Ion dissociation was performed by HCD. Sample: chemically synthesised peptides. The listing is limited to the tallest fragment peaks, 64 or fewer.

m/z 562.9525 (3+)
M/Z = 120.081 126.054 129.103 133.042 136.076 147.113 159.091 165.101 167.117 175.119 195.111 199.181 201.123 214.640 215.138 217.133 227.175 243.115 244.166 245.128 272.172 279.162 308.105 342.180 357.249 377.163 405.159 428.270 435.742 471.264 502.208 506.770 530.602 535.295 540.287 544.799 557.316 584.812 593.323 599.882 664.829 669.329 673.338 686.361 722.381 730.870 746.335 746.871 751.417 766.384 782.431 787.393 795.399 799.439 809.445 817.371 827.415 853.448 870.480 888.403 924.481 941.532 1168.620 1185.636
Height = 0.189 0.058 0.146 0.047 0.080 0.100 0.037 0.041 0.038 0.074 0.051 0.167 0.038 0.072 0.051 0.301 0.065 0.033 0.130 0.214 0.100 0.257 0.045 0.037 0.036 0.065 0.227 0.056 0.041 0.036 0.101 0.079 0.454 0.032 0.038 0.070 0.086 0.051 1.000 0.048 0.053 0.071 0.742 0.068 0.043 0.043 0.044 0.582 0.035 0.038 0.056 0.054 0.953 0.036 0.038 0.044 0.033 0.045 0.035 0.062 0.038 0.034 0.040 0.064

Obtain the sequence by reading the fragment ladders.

The precursor is at m/z 562.9525, its charge is 3+, and its neutral mass is 1685.836 Da.

y ladder from the C-terminus, baseline water + proton = 19.018:
y1 175.119: +156.101 = R
y2 272.172: +97.053 = P
y3 428.270: +156.098 = R
y4 557.316: +129.046 = E
y5 686.361: +129.045 = E
y6 799.439: +113.078 = L/I
y7 870.480: +71.041 = A
y 1185.636: +315.156 = unidentified residues
From the end of the y ladder to the whole peptide (MH+): 501.21 = unidentified residues

b series, N-terminal residue first, counted from a proton (1.007):
b2 195.111: +194.104 = a mass that would fit P + P
b3 342.180: +147.069 = F
b4 502.208: +160.028 = C(+57.02)
b6 746.335: +244.127 = a gap, perhaps F + P, or L/I + M
b7 817.371: +71.036 = A
b8 888.403: +71.032 = A

What the steps support is (194.104 Da)FC[Carbamidomethyl](244.127 Da)AALEERPR; they leave the rest open. I and L are not distinguished.

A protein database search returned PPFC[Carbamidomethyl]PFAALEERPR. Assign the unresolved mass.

Gap 194.104 -> PP (194.106)
Gap 244.127 -> PF (244.121)
Total: 1685.835 Da calculated, 1685.836 Da from the precursor.

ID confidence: high
Ions assigned:
175.119: y1 +R
272.172: y2 +P
428.270: y3 +R
214.640: y3^2
557.316: y4 +E
279.162: y4^2
686.361: y5 +E
799.439: y6 +L
870.480: y7 +A
435.742: y7^2
471.264: y8^2 +A
544.799: y9^2 +F
1185.636: y10 +P
593.323: y10^2
673.338: y11^2 +C[Carbamidomethyl]
746.871: y12^2 +F
795.399: y13^2 +P
530.602: y13^3
195.111: b2 +PP
342.180: b3 +F
502.208: b4 +C[Carbamidomethyl]
746.335: b6 +PF
817.371: b7 +A
888.403: b8 +A
540.287: y4-NH3
669.329: y5-NH3
853.448: y7-NH3
924.481: y8-NH3
1168.620: y10-NH3
584.812: y10-NH3^2
664.829: y11-NH3^2
167.117: a2
217.133: internal-PF-CO
245.128: internal-PF
308.105: internal-FC[Carbamidomethyl]
405.159: internal-PFC[Carbamidomethyl]
120.081: immonium F
133.042: immonium C(cam)